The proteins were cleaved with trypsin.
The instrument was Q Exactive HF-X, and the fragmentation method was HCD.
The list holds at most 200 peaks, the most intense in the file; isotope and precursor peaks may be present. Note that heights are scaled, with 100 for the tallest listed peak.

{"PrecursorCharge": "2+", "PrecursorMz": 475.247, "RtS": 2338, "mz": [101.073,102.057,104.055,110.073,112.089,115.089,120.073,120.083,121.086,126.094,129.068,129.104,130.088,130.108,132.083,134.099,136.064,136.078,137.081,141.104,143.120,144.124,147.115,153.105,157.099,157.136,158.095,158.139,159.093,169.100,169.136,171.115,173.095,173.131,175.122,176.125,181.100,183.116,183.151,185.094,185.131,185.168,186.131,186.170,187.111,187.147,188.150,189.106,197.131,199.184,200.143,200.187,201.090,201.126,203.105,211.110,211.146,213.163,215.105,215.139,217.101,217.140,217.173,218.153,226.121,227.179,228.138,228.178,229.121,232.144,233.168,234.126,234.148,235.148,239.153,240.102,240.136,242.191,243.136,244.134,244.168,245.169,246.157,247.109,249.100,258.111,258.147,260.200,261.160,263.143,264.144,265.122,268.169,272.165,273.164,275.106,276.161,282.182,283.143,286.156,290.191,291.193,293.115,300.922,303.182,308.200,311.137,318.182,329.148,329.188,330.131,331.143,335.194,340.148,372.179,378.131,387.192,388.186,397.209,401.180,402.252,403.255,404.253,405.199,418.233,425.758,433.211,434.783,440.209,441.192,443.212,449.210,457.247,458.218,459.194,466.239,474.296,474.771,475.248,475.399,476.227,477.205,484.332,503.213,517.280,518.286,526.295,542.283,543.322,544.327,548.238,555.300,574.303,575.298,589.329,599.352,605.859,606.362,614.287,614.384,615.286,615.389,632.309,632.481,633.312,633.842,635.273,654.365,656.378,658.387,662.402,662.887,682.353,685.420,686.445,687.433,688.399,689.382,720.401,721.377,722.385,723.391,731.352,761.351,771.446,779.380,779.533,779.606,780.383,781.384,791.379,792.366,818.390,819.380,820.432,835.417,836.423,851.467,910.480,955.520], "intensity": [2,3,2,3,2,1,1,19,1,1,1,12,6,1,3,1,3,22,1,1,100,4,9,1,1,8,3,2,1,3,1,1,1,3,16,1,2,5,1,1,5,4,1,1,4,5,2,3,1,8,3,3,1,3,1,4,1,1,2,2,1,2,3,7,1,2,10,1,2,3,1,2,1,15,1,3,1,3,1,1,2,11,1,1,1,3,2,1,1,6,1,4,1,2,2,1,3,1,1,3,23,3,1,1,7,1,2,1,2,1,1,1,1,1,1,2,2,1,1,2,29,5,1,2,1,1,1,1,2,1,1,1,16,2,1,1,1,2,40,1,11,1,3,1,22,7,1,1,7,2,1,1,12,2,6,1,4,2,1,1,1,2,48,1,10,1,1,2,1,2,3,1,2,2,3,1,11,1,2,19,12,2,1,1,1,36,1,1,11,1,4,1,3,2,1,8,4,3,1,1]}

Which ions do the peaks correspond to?
a1 (143.120) | y6 (632.309) | prec++ (475.248) | y7 (779.380) | y4 (402.252) | a2 (290.191) | y5 (517.280) | imm(F) (120.083) | y1 (175.122) | y7 iso1 (780.383) | VAG internal (228.138) | y6 iso1 (633.312) | y3 (303.182) | y5 iso1 (518.286) | y4 iso1 (403.255) | DV-CO internal (187.111) | a1 iso1 (144.124) | y1-NH3 (158.095) | y3-NH3 (286.156) | a2 iso1 (291.193) | y2 (232.144) | imm(R-NH3) (112.089) | DV internal (215.105) | AG-CO internal (101.073) | b4 (548.238) | imm(F) iso1 (121.086) | b1 (171.115) | b2 (318.182) | y7 iso2 (781.384) | b3 (433.211) | FDDV internal (477.205) | prec-H2O++ (466.239) | AG internal (129.068) | y6-NH3 (615.286) | y1 iso1 (176.125)

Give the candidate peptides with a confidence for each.
[+57.0215]-LFDDVAGR, 90%

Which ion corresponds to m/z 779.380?
Ion: y7. m/z: 779.380. Corresponds to the last 7 residues (FDDVAGR), charge 1+.

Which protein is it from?
Large ribosomal subunit protein bL17 (rplQ, A0A1D2LJE7, Brochothrix thermosphacta), residues 98 to 105.